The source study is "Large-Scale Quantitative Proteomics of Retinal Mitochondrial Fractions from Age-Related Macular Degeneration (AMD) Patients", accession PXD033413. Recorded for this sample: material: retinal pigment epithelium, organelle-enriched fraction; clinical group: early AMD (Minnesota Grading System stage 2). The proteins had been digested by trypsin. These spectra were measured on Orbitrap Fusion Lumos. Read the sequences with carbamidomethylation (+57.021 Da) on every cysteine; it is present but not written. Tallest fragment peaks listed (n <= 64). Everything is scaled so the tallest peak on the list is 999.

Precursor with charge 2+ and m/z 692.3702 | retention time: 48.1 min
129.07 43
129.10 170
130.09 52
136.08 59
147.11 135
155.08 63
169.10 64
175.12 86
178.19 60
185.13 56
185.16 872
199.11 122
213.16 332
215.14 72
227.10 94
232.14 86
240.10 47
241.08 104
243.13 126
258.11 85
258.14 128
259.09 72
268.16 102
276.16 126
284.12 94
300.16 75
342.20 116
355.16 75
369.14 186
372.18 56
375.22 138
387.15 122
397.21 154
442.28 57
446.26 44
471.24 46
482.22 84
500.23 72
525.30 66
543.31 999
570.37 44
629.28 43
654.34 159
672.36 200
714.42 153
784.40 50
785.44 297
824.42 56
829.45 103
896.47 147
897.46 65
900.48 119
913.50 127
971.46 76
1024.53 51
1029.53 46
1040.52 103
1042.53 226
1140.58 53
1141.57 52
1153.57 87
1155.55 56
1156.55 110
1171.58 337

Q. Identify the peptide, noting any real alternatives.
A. VIEEQLEPAVEK
ID confidence: 99%
Lower-ranked matches: n/a

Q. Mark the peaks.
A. 147.11 y1 | 276.16 y2 | 375.22 y3 | 446.26 y4 | 543.31 y5 | 672.36 y6 | 785.44 y7 | 913.50 y8 | 1042.53 y9 | 1171.58 y10 | 213.16 b2 | 342.20 b3 | 471.24 b4 | 129.10 y1-H2O | 130.09 y1-NH3 | 258.14 y2-H2O | 525.30 y5-H2O | 654.34 y6-H2O | 896.47 y8-NH3 | 1024.53 y9-H2O | 1153.57 y10-H2O | 185.16 a2 | 169.10 int PA | 199.11 int EP-CO | 215.14 int IE-CO | 227.10 int EP | 240.10 int EQ-H2O | 241.08 int EE-H2O | 243.13 int IE | 258.11 int EQ | 259.09 int EE | 268.16 int PAV | 300.16 int AVE | 369.14 int EEQ-H2O | 372.18 int IEE | 387.15 int EEQ | 397.21 int EPAV | 500.23 int IEEQ